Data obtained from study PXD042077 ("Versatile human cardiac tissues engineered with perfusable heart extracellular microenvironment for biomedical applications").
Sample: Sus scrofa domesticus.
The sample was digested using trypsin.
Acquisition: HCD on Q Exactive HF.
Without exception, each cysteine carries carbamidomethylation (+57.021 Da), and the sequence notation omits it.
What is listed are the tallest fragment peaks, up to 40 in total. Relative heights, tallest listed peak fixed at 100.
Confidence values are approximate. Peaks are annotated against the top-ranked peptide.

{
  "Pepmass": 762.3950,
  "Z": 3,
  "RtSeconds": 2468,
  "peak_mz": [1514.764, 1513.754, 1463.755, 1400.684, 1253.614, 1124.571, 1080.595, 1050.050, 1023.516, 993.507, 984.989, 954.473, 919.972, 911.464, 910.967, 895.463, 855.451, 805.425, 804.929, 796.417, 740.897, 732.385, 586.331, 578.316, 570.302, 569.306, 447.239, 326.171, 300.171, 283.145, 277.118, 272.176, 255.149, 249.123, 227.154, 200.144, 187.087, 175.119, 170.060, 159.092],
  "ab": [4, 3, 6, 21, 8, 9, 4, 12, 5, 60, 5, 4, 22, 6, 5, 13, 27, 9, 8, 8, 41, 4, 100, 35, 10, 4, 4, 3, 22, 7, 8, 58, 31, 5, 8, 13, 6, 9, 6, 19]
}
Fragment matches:
  175.119 y1
  586.331 y5
  578.316 y10++
  740.897 y13++
  804.929 y14++
  855.451 y15++
  919.972 y16++
  993.507 y17++
  1050.050 y18++
  300.171 b2
  447.239 b3
  569.306 y5-NH3
  954.473 y8-NH3
  1253.614 y11-NH3
  1463.755 y13-NH3
  732.385 y13-NH3++
  796.417 y14-NH3++
  910.967 y16-H2O++
  911.464 y16-NH3++
  984.989 y17-NH3++
  272.176 a2
  249.123 FE-CO internal
  277.118 FE internal
  326.171 PLD internal
  159.092 immonium W
  805.425 y14++ isotope
Interpretation: WLFETQPLDAINRDPSQVR [0.99]
Mods: none
Bonds covered: 9 of 18
Measured neutral mass: 2284.163 Da